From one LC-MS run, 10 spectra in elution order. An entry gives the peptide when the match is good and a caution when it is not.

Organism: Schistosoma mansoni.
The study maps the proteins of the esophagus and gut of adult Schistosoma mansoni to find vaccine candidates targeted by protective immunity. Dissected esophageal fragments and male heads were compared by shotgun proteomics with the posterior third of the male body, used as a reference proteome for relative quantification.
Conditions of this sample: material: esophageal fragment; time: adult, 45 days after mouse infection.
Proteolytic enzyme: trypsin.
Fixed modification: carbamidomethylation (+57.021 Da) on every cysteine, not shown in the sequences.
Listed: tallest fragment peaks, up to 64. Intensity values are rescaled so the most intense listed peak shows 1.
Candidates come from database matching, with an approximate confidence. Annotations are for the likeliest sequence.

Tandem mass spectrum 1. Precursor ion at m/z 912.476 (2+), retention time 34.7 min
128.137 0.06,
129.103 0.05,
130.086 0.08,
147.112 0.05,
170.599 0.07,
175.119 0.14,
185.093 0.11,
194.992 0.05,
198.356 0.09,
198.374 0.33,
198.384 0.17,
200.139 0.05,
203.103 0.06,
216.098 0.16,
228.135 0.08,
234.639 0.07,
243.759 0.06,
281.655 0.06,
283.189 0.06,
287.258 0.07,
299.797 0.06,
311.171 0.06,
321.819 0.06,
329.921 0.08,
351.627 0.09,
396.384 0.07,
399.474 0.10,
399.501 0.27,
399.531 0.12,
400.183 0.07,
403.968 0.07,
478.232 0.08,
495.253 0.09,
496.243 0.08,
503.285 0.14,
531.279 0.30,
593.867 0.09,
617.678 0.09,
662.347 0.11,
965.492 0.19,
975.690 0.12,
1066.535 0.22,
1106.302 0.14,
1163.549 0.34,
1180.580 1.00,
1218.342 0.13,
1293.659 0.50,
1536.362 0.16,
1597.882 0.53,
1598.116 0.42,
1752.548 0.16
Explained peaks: 129.10 y1-H2O; 130.09 y1-NH3; 147.11 y1; 185.09 b2-H2O; 203.10 b2; 400.18 b4-H2O; 503.29 a5; 531.28 b5; 662.35 y6; 965.49 y9; 1066.54 y10; 1163.55 y11-NH3; 1180.58 y11; 1293.66 y12
Putative peptide: TTTNLINTTTTSNNTVK
Est. probability: 90%
Lower-ranked matches: none found
Elemental formula: C74H130N22O31
Explained intensity: 41%

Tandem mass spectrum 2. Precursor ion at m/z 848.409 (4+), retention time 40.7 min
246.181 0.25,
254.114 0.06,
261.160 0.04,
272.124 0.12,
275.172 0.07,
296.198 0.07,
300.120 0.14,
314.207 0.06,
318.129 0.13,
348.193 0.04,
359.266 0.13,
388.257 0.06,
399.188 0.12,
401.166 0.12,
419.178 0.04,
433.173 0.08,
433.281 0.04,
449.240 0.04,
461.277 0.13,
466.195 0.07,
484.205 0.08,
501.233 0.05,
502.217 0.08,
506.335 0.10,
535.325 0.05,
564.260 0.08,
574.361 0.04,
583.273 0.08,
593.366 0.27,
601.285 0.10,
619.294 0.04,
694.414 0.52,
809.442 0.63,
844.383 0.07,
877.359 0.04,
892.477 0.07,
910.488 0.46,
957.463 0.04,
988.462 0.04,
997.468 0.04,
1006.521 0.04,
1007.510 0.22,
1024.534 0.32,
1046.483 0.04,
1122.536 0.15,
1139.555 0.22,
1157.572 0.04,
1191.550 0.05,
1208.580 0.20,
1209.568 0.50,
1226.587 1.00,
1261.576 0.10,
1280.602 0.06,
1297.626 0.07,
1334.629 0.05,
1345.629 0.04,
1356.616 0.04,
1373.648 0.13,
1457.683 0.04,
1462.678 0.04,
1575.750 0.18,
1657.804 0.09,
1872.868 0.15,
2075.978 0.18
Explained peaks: 246.18 y2; 261.16 internal FI; 272.12 b3-H2O; 296.20 internal TVL-H2O; 300.12 internal TSE-H2O; 314.21 internal TVL; 318.13 internal TSE; 348.19 internal SFI; 359.27 y3; 401.17 b4-H2O; 419.18 b4; 449.24 internal TSFI; 502.22 b5-H2O; 506.34 y4; 593.37 y5; 601.29 b6-H2O; 619.29 b6; 694.41 y6; 809.44 y7; 892.48 y8-H2O; 910.49 y8; 988.46 b18-NH3++; 1006.52 y9-H2O; 1007.51 y9-NH3; 1024.53 y9; 1122.54 y10-NH3; 1139.56 y10; 1208.58 y11-H2O; 1209.57 y11-NH3; 1226.59 y11; 1280.60 y12-NH3; 1297.63 y12; 1462.68 b13; 1575.75 b14; 2075.98 b19-H2O
Putative peptide: TTSETVLNNNHNHITTTNTASDNTDTSFIVK
Est. probability: 99%
Lower-ranked matches: none found
Elemental formula: C140H224N42O56
Explained intensity: 77%

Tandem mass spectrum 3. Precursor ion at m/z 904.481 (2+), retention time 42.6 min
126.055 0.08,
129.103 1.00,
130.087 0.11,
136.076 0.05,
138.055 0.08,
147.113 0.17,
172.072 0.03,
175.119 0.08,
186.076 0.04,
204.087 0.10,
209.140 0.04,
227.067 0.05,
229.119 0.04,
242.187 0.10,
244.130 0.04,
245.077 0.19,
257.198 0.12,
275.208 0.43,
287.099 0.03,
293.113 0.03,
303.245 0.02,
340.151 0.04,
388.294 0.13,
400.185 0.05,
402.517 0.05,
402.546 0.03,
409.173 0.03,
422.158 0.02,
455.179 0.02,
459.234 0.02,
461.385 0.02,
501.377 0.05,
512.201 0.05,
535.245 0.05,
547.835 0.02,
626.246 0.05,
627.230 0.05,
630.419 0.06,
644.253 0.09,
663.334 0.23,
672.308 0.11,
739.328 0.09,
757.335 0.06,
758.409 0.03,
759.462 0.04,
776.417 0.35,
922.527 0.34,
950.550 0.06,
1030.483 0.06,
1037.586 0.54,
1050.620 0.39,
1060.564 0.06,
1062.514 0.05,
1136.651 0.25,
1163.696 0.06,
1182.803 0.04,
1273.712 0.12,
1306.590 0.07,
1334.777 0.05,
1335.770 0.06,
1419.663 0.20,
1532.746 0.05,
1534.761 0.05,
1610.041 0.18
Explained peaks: 129.10 y1-H2O; 130.09 y1-NH3; 136.08 immonium Y; 147.11 y1; 172.07 internal GN; 227.07 b2-H2O; 229.12 internal DL; 242.19 internal IK; 245.08 b2; 257.20 y2-H2O; 275.21 y2; 287.10 internal DGN; 293.11 internal YE; 340.15 b3-H2O; 388.29 y3; 400.19 internal LDGN; 422.16 internal YEE; 455.18 b4-H2O; 501.38 y4; 512.20 b5-H2O; 535.25 internal YEEL; 626.25 b6-H2O; 627.23 b6-NH3; 630.42 y5; 644.25 b6; 739.33 b7-H2O; 757.34 b7; 759.46 y6; 922.53 y7; 1030.48 b9-H2O; 1050.62 y8; 1163.70 y9; 1306.59 b11; 1334.78 y11; 1335.77 y11 M+1; 1419.66 b12; 1532.75 b13
Putative peptide: EDLDGNIKYEELIKK as its M+1 isotope
Est. probability: 90%
Lower-ranked matches: none found
Elemental formula: C80H131N19O28
Explained intensity: 62%

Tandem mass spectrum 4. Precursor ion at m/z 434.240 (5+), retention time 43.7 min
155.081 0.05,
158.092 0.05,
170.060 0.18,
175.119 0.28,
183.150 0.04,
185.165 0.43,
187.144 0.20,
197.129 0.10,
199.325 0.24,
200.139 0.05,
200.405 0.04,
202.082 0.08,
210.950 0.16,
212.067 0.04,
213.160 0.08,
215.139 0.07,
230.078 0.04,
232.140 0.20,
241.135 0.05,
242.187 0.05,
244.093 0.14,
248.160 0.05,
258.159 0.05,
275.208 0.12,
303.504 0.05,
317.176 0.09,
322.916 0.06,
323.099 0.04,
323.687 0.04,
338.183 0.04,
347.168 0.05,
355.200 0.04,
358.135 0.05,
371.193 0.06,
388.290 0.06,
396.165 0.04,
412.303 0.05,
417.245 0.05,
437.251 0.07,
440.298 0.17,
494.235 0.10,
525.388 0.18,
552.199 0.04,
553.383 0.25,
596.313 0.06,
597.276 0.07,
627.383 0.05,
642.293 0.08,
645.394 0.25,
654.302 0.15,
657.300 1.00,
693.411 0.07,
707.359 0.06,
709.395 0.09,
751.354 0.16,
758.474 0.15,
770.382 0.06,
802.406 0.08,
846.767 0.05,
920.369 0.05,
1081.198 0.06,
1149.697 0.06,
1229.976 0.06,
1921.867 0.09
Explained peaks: 275.21 y2; 355.20 b7++; 388.29 y3; 596.31 b6; 627.38 y5-H2O; 645.39 y5; 709.40 b7; 758.47 y6
Putative peptide: KSHAATLETLNDQIEQLKK
Est. probability: 90%
Lower-ranked matches: none found
Elemental formula: C93H159N27O32
Explained intensity: 12%

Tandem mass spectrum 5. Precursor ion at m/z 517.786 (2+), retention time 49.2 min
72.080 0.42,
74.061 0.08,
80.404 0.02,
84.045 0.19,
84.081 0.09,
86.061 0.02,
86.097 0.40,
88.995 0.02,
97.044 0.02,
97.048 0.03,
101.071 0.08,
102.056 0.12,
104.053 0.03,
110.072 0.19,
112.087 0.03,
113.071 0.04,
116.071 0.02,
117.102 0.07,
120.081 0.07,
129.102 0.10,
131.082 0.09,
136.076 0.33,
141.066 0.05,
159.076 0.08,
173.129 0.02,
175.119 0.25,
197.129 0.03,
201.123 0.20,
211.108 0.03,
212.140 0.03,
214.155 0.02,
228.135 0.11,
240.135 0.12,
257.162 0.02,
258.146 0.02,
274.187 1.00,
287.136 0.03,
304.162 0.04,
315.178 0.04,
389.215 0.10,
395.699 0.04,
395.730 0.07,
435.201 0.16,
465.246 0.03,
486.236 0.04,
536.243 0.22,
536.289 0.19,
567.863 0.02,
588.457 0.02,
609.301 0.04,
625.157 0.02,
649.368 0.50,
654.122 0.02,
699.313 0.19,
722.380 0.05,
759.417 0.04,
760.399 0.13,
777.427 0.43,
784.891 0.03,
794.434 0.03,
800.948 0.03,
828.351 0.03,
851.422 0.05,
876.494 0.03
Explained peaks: 72.08 immonium V; 74.06 immonium T; 84.05 immonium Q-NH3; 86.10 immonium L/I; 101.07 immonium Q; 112.09 immonium R-NH3; 120.08 immonium F; 131.08 a2; 141.07 b2-H2O; 159.08 b2; 173.13 internal TV-CO; 175.12 y1; 201.12 internal TV; 228.14 internal VQ; 240.14 b3-H2O; 257.16 y2-NH3; 258.15 b3; 274.19 y2; 389.22 y3; 536.29 y4; 649.37 y5; 759.42 y6-H2O; 760.40 y6-NH3; 777.43 y6; 876.49 y7
Putative peptide: GTVQLFDVR
Est. probability: 99%
Lower-ranked matches: none found
Elemental formula: C46H75N13O14
Explained intensity: 66%

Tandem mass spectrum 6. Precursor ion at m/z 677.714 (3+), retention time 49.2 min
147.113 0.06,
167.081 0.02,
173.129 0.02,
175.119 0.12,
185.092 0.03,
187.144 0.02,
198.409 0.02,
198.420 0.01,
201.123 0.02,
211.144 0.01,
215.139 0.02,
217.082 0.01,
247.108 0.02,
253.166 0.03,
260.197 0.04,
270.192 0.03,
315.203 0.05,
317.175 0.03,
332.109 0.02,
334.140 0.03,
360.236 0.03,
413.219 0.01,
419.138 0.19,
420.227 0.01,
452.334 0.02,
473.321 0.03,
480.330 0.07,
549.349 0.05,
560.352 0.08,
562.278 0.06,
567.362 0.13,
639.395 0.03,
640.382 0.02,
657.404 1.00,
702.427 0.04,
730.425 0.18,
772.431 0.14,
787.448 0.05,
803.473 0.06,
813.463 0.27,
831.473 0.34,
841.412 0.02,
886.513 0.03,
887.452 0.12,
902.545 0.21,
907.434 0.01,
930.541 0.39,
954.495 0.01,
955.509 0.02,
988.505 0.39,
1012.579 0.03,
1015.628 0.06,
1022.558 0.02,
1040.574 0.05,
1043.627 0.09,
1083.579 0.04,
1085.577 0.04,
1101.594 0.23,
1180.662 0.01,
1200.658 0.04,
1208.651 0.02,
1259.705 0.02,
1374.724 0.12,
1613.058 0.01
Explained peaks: 167.08 internal PS-H2O; 173.13 internal IS-CO; 175.12 y1; 185.09 internal PS; 187.14 internal LT-CO; 201.12 internal IS; 211.14 internal IP; 215.14 internal LT; 217.08 internal TD; 253.17 b2-NH3; 270.19 b2; 332.11 internal TDD; 360.24 y3; 452.33 a4; 473.32 y4; 480.33 b4; 549.35 b5-H2O; 560.35 y5; 567.36 b5; 639.40 y6-H2O; 640.38 y6-NH3; 657.40 y6; 702.43 a6; 730.43 b6; 772.43 y7; 803.47 a7; 813.46 b7-H2O; 831.47 b7; 887.45 y8; 902.55 a8; 930.54 b8; 988.51 y9; 1015.63 a9; 1043.63 b9; 1083.58 y10-H2O; 1101.59 y10; 1200.66 y11; 1259.71 b11; 1374.72 b12
Putative peptide: RIPISYTVLTDDPSLGKR
Est. probability: 99%
Lower-ranked matches: none found
Elemental formula: C90H151N25O28
Explained intensity: 84%

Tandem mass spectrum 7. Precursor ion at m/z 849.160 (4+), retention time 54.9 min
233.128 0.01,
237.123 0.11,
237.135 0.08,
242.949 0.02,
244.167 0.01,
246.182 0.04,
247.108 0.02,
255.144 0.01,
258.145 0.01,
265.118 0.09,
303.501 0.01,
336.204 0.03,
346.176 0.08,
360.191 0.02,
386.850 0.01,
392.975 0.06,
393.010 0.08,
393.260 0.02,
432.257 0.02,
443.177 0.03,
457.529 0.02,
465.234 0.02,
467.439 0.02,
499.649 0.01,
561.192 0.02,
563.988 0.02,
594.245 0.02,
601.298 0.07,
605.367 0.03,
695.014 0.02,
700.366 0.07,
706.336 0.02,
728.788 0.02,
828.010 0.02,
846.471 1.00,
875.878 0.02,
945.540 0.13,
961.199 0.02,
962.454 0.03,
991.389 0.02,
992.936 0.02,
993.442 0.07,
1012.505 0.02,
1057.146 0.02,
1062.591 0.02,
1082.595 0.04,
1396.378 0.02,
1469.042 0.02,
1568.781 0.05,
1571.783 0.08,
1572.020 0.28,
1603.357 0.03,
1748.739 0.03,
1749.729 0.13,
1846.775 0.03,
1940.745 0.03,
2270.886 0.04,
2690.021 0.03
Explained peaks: 237.12 internal TY-CO; 237.14 internal VH; 246.18 y2; 247.11 internal TY-H2O; 265.12 internal TY; 336.20 internal VHV; 346.18 b3-H2O; 360.19 internal PYV; 443.18 internal PETD; 465.23 b4; 601.30 internal PGSPYV; 605.37 y5; 846.47 y8; 945.54 y9; 1082.60 y10
Putative peptide: VTYTPETDGPCRIEVTYDDVHVPGSPYVVK
Est. probability: 60%
Lower-ranked matches: none found

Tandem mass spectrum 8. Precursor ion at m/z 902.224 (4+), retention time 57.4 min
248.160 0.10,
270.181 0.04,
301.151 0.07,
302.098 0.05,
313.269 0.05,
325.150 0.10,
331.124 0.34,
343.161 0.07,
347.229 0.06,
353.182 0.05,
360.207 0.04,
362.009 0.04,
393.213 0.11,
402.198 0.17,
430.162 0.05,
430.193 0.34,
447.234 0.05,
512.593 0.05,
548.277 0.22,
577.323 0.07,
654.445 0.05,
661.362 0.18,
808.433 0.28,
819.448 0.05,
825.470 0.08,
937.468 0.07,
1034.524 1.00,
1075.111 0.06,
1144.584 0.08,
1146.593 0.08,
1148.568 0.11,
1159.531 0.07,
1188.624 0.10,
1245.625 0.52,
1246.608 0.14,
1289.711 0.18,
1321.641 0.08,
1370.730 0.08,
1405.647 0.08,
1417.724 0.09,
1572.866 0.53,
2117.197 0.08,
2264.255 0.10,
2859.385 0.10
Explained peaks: 248.16 y2; 301.15 b3; 347.23 y3; 402.20 a4; 430.19 b4; 577.32 y5; 819.45 y7; 1075.11 y20++; 1144.58 y10
Putative peptide: VSNEVGEDQASIEVVALGKPSRPVPPMEITEVTK
Est. probability: 60%
Lower-ranked matches: none found

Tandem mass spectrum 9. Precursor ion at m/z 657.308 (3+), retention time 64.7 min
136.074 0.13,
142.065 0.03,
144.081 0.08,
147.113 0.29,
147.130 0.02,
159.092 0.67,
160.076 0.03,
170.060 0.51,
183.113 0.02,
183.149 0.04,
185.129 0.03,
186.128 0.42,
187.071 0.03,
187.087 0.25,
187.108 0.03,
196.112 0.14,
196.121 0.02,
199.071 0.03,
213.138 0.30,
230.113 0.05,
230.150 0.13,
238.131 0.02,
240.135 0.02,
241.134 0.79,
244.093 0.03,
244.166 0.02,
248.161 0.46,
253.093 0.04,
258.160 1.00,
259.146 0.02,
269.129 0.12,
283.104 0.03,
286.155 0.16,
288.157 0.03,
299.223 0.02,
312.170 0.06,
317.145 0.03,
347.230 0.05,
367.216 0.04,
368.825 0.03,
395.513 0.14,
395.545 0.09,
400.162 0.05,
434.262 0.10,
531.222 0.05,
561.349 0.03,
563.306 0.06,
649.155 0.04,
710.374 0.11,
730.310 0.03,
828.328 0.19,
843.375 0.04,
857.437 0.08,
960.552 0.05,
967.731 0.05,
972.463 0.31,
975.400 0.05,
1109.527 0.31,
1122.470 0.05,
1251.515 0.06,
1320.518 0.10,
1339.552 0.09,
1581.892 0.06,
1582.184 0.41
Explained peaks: 147.11 y1; 159.09 immonium W; 187.07 internal GE; 187.11 internal SV; 230.15 y2-H2O; 244.09 internal GEG; 248.16 y2; 253.09 internal HD; 258.16 a2; 286.16 b2; 288.16 internal SVT; 347.23 y3; 400.16 internal FHD; 434.26 y4; 563.31 y5; 710.37 y6; 843.38 b8-H2O; 857.44 y7; 972.46 y8; 1109.53 y9
Putative peptide: WVAGEGNFHDFFESVTK
Est. probability: 99%
Lower-ranked matches: none found
Elemental formula: C92H124N22O27
Explained intensity: 45%

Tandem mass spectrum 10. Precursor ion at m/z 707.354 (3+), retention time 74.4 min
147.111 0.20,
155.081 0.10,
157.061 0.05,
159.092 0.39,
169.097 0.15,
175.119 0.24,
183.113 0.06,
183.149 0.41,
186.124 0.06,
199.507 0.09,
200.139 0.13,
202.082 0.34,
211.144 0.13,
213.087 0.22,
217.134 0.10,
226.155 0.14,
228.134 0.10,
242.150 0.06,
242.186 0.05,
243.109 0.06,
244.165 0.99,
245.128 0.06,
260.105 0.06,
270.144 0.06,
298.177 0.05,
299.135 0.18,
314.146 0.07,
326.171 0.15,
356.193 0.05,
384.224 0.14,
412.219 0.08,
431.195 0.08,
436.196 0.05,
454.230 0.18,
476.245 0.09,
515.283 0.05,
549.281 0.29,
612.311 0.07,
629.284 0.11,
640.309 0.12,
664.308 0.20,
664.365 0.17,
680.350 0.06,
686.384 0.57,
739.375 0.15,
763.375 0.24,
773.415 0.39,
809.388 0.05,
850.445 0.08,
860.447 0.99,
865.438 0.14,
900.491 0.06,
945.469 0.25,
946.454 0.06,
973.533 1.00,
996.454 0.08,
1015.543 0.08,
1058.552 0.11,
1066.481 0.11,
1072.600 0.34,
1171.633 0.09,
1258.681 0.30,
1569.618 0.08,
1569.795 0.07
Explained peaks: 147.11 y1; 242.19 y2-H2O; 314.15 b3; 680.35 y6; 809.39 y7; 1066.48 y10
Putative peptide: ANQVAGLVGPFADAESMMALK
Est. probability: 90%
Lower-ranked matches: none found
Elemental formula: C92H150N24O29S2
Explained intensity: 5%